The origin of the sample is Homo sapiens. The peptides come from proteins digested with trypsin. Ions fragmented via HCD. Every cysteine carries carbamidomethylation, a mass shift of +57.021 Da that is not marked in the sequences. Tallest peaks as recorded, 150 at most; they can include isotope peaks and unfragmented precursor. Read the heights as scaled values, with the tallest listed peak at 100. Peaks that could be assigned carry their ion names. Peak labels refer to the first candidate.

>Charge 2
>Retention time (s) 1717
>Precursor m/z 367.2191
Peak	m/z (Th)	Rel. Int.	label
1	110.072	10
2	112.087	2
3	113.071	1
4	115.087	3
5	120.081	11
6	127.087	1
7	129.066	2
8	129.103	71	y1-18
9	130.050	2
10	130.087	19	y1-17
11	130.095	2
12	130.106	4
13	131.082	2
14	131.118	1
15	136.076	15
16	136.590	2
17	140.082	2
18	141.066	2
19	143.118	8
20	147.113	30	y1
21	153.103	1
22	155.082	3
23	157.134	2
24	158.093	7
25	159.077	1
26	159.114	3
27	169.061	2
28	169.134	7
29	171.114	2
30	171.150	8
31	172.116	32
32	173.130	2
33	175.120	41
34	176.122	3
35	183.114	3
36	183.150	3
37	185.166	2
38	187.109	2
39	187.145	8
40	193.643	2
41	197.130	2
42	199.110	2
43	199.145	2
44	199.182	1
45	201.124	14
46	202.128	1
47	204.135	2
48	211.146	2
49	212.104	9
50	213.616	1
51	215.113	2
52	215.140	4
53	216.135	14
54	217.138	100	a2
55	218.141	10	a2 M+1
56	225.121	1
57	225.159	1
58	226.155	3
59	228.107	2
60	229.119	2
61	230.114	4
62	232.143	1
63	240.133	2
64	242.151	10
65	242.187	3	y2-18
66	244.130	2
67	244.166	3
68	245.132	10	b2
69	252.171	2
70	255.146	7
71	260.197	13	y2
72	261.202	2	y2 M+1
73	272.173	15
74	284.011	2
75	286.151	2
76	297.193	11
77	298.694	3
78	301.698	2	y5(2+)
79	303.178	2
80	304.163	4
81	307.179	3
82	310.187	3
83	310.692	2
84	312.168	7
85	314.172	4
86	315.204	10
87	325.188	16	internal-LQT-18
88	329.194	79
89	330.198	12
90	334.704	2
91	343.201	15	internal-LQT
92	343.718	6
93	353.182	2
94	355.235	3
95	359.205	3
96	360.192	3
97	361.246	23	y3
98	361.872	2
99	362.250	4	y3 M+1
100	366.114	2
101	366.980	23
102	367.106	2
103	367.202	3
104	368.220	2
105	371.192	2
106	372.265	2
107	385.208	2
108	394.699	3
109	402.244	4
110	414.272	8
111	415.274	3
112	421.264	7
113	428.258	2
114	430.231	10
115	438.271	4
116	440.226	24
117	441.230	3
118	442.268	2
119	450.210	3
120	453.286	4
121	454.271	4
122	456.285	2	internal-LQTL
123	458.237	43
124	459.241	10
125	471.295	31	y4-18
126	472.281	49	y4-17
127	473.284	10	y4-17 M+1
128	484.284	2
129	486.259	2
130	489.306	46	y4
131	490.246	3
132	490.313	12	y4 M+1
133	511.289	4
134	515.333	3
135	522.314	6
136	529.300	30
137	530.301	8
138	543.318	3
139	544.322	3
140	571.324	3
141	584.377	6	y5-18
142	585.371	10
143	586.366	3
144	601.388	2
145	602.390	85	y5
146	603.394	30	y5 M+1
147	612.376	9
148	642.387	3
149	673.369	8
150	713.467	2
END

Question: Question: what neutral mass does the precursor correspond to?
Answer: 732.424 Da = 2 × (m/z − 1.00728).

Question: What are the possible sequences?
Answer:
1) MLQTLK [98%]

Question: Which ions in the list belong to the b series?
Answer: b2.

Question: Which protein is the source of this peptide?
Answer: Myb-binding protein 1A (MYBBP1A, Q9BQG0), residues 576 to 581; the same sequence is also encoded elsewhere (other genes: 2).

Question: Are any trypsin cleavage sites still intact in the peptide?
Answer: The peptide contains none.

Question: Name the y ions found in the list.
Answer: y1, y2, y3, y4 and y5.